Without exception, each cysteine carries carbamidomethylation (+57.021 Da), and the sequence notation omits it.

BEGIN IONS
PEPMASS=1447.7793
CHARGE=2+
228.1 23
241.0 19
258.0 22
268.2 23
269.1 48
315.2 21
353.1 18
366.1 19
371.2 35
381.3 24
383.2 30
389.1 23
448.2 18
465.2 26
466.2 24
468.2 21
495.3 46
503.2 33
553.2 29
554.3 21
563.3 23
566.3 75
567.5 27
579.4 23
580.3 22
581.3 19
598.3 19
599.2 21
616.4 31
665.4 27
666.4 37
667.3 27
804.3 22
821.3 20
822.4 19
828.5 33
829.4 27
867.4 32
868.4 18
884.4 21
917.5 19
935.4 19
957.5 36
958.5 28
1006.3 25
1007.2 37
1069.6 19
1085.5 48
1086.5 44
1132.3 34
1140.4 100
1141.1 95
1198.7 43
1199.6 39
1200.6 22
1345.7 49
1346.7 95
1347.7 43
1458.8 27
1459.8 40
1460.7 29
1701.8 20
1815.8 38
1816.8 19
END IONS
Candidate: ISTSLNPGNPVNNQIFLQEYVANLLK[+8.0142] [confident, 99%]
Mods: a heavy SILAC label on K26; Chemical formula: C124[13C]6H208N32[15N]2O40; Monoisotopic mass: 2893.5429 Da; Intensity explained: 41%; Cleavages seen: 14 of 25; Protein: Exportin-1 (XPO1, O14980); Protein positions: 958-983; Neutral mass: 2893.544 Da; Order taken from the database: I1-S4, L5-N6, P7-N9, P10-Q14, L25-K26
Interpreted peaks: 268.2: y2, 371.2: b4-H2O, 381.3: y3, 389.1: b4, 495.3: y4, 566.3: y5, 598.3: b6-H2O, 599.2: b6-NH3, 616.4: b6, 665.4: y6, 828.5: y7, 867.4: b9-NH3, 868.4: b9-NH3 13C, 884.4: b9, 957.5: y8, 958.5: y8 13C, 1006.3: y17++, 1085.5: y9, 1140.4: y20++, 1198.7: y10, 1199.6: y10 13C, 1345.7: y11, 1458.8: y12

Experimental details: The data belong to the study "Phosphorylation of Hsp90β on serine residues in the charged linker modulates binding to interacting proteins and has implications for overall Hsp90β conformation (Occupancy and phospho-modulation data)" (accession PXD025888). The sample originates from Homo sapiens. Which instrument? Orbitrap Fusion. MS2 resolution: low (0.5 m/z tolerance).